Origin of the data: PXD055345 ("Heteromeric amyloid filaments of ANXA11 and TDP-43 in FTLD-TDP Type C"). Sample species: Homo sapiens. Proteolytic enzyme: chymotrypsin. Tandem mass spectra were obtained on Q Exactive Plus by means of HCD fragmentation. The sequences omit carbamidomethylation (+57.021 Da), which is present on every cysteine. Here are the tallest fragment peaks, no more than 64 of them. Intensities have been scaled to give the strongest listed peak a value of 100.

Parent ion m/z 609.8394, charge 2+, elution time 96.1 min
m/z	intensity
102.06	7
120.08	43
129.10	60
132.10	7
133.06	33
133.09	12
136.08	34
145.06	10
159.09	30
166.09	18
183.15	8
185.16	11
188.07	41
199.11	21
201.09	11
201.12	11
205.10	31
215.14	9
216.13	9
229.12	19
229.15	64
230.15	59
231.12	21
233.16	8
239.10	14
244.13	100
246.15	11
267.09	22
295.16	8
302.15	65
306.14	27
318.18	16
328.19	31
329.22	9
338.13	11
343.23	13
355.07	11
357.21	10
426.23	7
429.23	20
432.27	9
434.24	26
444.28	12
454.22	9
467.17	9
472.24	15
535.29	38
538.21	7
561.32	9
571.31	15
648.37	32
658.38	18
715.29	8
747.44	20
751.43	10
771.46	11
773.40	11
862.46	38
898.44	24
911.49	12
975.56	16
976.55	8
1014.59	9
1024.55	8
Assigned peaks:
145.06	b2
159.09	W immonium
205.10	y1
216.13	a3
244.13	b3
306.14	y2
328.19	VID internal
329.22	a4
343.23	ITK internal
357.21	b4
429.23	DVIT internal
434.24	y3
454.22	b5-H2O
472.24	b5
535.29	y4
571.31	b6
648.37	y5
747.44	y6
862.46	y7
975.56	y8
1014.59	b10
Putative IDs: {"SGVIDVITKTW": "99%"}
Modifications: none
Monoisotopic mass: 1217.6656 Da
Precursor mass error: -1.1 ppm
Intensity explained: 38%
Bonds covered: 9 of 10
Taxon: Homo sapiens
Neutral mass: 1217.664 Da